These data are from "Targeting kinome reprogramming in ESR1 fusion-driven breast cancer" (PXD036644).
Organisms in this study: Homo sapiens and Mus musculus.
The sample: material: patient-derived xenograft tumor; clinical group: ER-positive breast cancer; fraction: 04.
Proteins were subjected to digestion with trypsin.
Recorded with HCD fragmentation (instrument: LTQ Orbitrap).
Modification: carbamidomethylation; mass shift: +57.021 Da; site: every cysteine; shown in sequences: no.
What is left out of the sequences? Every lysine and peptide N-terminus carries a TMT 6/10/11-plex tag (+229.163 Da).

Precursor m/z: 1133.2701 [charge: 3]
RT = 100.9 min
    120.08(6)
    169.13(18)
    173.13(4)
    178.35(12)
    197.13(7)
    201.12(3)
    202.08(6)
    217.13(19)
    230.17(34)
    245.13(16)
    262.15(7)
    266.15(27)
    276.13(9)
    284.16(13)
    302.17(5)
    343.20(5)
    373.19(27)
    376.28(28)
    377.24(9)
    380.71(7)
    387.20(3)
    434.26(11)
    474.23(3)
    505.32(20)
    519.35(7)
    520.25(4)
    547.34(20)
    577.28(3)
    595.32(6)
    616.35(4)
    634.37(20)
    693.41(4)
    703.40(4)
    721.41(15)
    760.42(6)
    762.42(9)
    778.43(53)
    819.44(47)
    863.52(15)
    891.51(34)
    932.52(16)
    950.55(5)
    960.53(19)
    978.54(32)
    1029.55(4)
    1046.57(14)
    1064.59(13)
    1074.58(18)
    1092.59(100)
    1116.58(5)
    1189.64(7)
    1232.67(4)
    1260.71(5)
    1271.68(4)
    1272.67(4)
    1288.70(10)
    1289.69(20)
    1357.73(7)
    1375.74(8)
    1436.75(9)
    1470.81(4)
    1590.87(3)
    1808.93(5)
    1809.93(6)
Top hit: FGLSSGLSNPVSLTPFQFGVSNLGQEEK
Chance of being right: 99%
Close rivals: -
Calculated mass: 3396.7971 Da
Error: -2.5 ppm
Intensity explained: 93%
Bond coverage: 21 of 27
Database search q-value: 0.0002
Protein: Nuclear pore complex protein Nup153 (NUP153, P49790)
Protein's organism: Homo sapiens
Stretches of unproven order: L13-T14, P15-Q17, V20-S21, Q25-E26
Peaks accounted for: 376.28 [y1]; 505.32 [y2]; 762.42 [y4]; 819.44 [y5]; 932.52 [y6]; 1046.57 [y7]; 1232.67 [y9]; 1289.69 [y10]; 1436.75 [y11]; 1808.93 [y14]; 377.24 [b1]; 434.26 [b2]; 547.34 [b3]; 721.41 [b5]; 778.43 [b6]; 891.51 [b7]; 978.54 [b8]; 1092.59 [b9]; 1189.64 [b10]; 1288.70 [b11]; 1375.74 [b12]; 616.35 [y3-H2O]; 1029.55 [y7-NH3]; 1116.58 [y8-NH3]; 1272.67 [y10-NH3]; 703.40 [b5-H2O]; 760.42 [b6-H2O]; 960.53 [b8-H2O]; 1074.58 [b9-H2O]; 1271.68 [b11-NH3]; 1357.73 [b12-H2O]; 1470.81 [b13-H2O]; 519.35 [a3]; 693.41 [a5]; 863.52 [a7]; 950.55 [a8]; 1064.59 [a9]; 1260.71 [a11]; 169.13 [int(PV-CO)]; 173.13 [int(LS-CO)]; 197.13 [int(PV)]; 201.12 [int(LS)]; 202.08 [int(SN)]; 217.13 [int(PF-CO)]; 245.13 [int(PF)]; 266.15 [int(PVS-H2O)]; 276.13 [int(FQ)]; 284.16 [int(PVS)]; 302.17 [int(SLT)]; 373.19 [int(PFQ)]; 474.23 [int(TPFQ)]; 520.25 [int(PFQF)]; 577.28 [int(PFQFG)]; 120.08 [immonium F]; 230.17 [intact tag]; 1809.93 [y14 isotope]